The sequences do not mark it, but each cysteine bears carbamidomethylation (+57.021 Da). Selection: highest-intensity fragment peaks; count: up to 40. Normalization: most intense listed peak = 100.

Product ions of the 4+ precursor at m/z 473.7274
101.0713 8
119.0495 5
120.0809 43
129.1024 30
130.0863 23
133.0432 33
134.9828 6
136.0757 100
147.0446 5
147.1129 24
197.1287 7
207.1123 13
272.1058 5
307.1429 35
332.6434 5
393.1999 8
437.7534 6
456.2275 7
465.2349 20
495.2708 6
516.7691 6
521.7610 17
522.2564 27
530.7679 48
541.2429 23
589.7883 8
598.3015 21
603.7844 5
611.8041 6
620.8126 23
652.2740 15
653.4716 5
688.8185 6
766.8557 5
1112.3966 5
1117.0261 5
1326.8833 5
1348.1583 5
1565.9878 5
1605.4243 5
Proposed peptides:
1) QLRNYRDNYQSFCK (prob. 90%)
Calculated mass: 1890.8795 Da; Share of listed intensity explained: 73%; Bonds covered: 4 of 13; Protein match: Desmoplakin (Dsp, E9Q557); Measured neutral mass: 1890.880 Da; Order taken from the database: Q1-N8, Y9-Q10, S11-F12
Annotation:
101.0713 8 a1+
119.0495 5 ?
120.0809 43 immonium F
129.1024 30 y1-H2O+
130.0863 23 y1-NH3+
133.0432 33 immonium C(cam)
134.9828 6 ?
136.0757 100 immonium Y
147.0446 5 ?
147.1129 24 y1+
197.1287 7 ?
207.1123 13 ?
272.1058 5 ?
307.1429 35 y2+
332.6434 5 ?
393.1999 8 ?
437.7534 6 ?
456.2275 7 ?
465.2349 20 b7-NH3++
495.2708 6 b4-NH3+
516.7691 6 ?
521.7610 17 b8-H2O++
522.2564 27 b8-NH3++
530.7679 48 b8++
541.2429 23 y4+
589.7883 8 ?
598.3015 21 ?
603.7844 5 b9-NH3++
611.8041 6 ?
620.8126 23 ?
652.2740 15 y5-NH3+
653.4716 5 ?
688.8185 6 ?
766.8557 5 ?
1112.3966 5 ?
1117.0261 5 ?
1326.8833 5 ?
1348.1583 5 ?
1565.9878 5 ?
1605.4243 5 ?

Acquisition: The biological source of the sample is Mus musculus. Sample conditions: fraction: SAX fraction pH 11. The peptides come from proteins digested with trypsin. The spectra were recorded with HCD fragmentation.